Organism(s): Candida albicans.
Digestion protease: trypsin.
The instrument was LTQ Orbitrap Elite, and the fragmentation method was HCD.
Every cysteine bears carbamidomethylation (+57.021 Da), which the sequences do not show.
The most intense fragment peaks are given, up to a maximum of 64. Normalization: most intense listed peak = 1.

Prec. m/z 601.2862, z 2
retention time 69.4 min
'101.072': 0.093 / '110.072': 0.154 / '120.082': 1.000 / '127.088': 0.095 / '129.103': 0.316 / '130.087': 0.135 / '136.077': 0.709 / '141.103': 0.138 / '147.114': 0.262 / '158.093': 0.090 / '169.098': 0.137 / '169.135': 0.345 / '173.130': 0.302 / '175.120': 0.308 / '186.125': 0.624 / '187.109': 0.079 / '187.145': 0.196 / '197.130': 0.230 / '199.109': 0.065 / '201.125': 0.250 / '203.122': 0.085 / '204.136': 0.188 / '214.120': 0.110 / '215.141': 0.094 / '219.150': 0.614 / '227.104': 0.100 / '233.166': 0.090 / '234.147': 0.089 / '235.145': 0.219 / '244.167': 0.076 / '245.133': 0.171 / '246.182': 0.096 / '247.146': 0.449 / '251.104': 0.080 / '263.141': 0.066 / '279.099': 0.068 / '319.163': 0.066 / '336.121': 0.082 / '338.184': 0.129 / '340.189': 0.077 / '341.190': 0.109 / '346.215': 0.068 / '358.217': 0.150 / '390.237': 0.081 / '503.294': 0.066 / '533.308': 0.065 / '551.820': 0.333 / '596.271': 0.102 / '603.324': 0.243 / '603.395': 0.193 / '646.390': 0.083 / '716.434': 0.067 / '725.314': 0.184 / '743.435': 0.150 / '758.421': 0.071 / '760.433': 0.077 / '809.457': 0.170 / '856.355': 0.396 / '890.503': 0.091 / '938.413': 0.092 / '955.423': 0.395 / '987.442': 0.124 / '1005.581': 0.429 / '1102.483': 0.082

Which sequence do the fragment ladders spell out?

The precursor's neutral mass is 1200.558 Da, given m/z 601.2862 and charge 2+.

y-ion series, C-terminus onward, starting at 19.018 (water plus a proton):
y1 175.120: +156.102 = R
y2 338.184: +163.064 = Y
y4 596.271: +258.087 = perhaps E + E
y5 725.314: +129.043 = E
y6 856.355: +131.041 = M
y7 955.423: +99.068 = V
y8 1102.483: +147.060 = F
Beyond the last y ion, up to the whole peptide (MH+): 99.08 = V

Series: b; read from: N-terminus; start: a proton (1.007):
b2 247.146: +246.139 = a gap (could be F + V, in either order)
b3 346.215: +99.069 = V

What the steps support is VFVME<258.087>YR; they leave the rest open.

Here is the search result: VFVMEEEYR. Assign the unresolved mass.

EE accounts for the 258.087 gap (calc. 258.085).
Whole peptide: calculated 1200.549 Da, measured 1200.558.

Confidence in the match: confident, 99%
Matched peaks: 120.082: Imm-F, 136.077: Imm-Y, 158.093: y1-NH3, 175.120: y1, 219.150: a2, 247.146: b2, 338.184: y2, 346.215: b3, 596.271: y4, 725.314: y5, 856.355: y6, 955.423: y7, 1102.483: y8
Likely co-fragmented peptide: VPPVYIVSTAR [z=2] - 197.130: b2, 533.308: y5, 646.390: y6, 809.457: y7, 1005.581: y9